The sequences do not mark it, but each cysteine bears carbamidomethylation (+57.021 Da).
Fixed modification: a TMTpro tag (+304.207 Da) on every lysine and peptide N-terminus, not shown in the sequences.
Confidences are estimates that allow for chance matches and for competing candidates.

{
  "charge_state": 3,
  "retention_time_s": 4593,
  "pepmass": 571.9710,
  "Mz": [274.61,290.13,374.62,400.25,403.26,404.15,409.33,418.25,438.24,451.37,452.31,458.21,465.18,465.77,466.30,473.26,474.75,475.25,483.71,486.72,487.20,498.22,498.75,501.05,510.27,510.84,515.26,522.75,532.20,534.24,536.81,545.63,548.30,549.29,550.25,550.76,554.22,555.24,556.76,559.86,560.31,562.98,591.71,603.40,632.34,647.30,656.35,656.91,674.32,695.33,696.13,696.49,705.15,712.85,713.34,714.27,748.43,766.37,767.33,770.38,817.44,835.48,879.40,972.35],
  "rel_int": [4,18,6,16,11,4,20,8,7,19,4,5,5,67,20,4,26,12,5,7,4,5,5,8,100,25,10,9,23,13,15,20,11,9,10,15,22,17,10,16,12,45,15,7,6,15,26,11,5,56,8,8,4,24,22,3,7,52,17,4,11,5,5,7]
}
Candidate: DAGVTSLAYELDR
Assignment confidence: 99%
Molecular formula: C68[13C]7H121N17[15N]2O26 | Monoisotopic mass: 1712.8906 Da | Precursor error: +0.4 ppm | Taxon: Streptomyces formicae | Residues whose order the peaks leave open: D1-G3
Peak annotations: 290.13 -> y2; 403.26 -> y3; 404.15 -> y3 iso1; 409.33 -> b6-H2O++; 418.25 -> b6++; 465.77 -> b7-H2O++; 473.26 -> b2-H2O; 474.75 -> b7++ or y8-H2O++; 483.71 -> y8++; 510.27 -> b8++; 515.26 -> y4-NH3; 532.20 -> y4; 534.24 -> y9++; 548.30 -> b3; 591.71 -> b9++; 603.40 -> y11-H2O++; 647.30 -> b4 or b10-H2O++; 656.35 -> b10++; 695.33 -> y5; 712.85 -> b11++; 748.43 -> b5; 766.37 -> y6; 767.33 -> y6 iso1; 770.38 -> b12++; 817.44 -> b6-H2O; 835.48 -> b6; 879.40 -> y7

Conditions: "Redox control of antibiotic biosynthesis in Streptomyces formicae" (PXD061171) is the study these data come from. Sample species: Streptomyces formicae. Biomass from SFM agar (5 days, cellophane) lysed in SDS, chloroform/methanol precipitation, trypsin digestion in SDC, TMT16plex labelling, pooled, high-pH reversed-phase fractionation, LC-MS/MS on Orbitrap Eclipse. The digesting enzyme was trypsin. Note that the data were acquired on Orbitrap Eclipse with CID fragmentation. MS2 resolution: low (0.5 m/z tolerance).